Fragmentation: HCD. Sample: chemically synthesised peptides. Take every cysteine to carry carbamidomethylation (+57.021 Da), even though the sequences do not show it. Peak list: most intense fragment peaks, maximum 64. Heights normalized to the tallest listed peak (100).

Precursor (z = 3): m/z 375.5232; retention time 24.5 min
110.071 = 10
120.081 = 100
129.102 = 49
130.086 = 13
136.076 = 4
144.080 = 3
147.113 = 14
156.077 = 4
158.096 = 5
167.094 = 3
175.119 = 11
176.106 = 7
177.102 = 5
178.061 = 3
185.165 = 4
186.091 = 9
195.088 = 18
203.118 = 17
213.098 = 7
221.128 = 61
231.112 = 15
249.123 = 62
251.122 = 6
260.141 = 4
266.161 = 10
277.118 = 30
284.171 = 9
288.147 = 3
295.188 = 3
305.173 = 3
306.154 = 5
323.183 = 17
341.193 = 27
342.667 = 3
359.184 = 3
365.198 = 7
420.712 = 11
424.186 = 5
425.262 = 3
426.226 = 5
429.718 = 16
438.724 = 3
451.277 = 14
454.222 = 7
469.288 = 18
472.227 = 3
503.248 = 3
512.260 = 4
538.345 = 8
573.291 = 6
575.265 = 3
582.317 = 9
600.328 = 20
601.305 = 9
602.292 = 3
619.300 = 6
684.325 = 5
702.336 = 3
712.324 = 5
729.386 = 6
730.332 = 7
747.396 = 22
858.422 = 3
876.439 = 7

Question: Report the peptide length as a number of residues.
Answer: 9 amino acid residues.

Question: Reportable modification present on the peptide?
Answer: No modifications to list.

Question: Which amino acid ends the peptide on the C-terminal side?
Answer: Lysine, symbol K.

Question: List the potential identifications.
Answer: TFEFMKGHK (very high, 99%)

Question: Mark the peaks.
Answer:
ion	m/z
y1 +K	147.113
y2 +H	284.171
y3 +G	341.193
y4 +K	469.288
y5 +M	600.328
y6 +F	747.396
y7 +E	876.439
y7(2+)	438.724
y8(2+) +F	512.260
b2 +TF	249.123
y1-18	129.102
y1-17	130.086
y2-18	266.161
y3-18	323.183
y4-18	451.277
y7-18	858.422
y7-18(2+)	429.718
y8-18(2+)	503.248
b2-18	231.112
a2	221.128
int(GH-28)	167.094
int(GH)	195.088
int(MK)	260.141
int(FE)	277.118
int(FEF)	424.186
int(MKGH)	454.222
imm. H	110.071
imm. F	120.081

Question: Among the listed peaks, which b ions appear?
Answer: b2.

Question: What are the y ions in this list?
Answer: y1, y2, y3, y4, y5, y6, y7 and y8.

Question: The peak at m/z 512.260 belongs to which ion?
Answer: mz=512.260; ion=y8(2+); description=the last 8 residues (FEFMKGHK), charge 2+

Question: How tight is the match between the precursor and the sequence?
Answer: The theoretical value, m/z 375.5234, yields a relative error of -0.6 ppm.